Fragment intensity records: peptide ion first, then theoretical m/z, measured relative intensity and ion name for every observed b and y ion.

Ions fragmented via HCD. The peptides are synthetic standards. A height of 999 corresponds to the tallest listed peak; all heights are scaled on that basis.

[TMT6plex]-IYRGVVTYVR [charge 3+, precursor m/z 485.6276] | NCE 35
175.119 999 y1
274.187 70 y2
331.713 410 b3 2+
343.254 310 b1
409.758 100 b5 2+
437.251 240 y3
459.292 150 b6 2+
475.283 70 y8 2+
506.318 160 b2
509.816 679 b7 2+
538.298 829 y4
556.814 230 y9 2+
591.348 969 b8 2+
637.367 639 y5
640.882 440 b9 2+
736.435 80 y6
793.457 390 y7
1018.625 100 b7

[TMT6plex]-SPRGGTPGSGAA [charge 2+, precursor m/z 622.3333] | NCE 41
161.092 353 y2
305.146 44 y4
317.202 543 b1
393.227 118 b6 2+
459.220 749 y6
470.264 250 b8 2+
513.780 397 b9 2+
542.291 999 b10 2+
570.356 59 b3
577.809 191 b11 2+
627.378 59 b4
684.399 73 b5
785.447 162 b6
927.464 543 y11
939.521 220 b8
1026.553 118 b9
1083.574 279 b10

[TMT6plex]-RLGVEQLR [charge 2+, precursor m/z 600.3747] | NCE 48
175.119 999 y1
288.203 100 y2
328.226 20 b4 2+
386.271 160 b1
392.748 260 b5 2+
416.262 180 y3
456.777 120 b6 2+
545.304 60 y4
556.377 50 b3
644.373 20 y5
655.445 50 b4
701.394 130 y6
784.488 190 b5
814.478 170 y7
912.546 60 b6

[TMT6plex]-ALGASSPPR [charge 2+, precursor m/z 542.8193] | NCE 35
175.119 565 y1
272.172 87 y2
301.207 695 b1
369.224 434 y3
414.291 380 b2
456.257 109 y4
471.313 217 b3
614.326 76 y6
629.382 434 b5
671.347 478 y7
716.414 999 b6
784.431 434 y8

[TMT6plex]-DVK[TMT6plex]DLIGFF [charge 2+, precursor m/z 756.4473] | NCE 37
166.086 30 y1
313.155 30 y2
345.197 90 b1
444.266 30 b2
458.779 999 b4 2+
515.321 460 b5 2+
571.863 300 b6 2+
600.374 370 b7 2+
673.908 130 b8 2+
801.523 10 b3
916.550 90 b4
1029.635 50 b5
1068.629 20 y7
1142.719 20 b6
1167.698 30 y8
1199.740 20 b7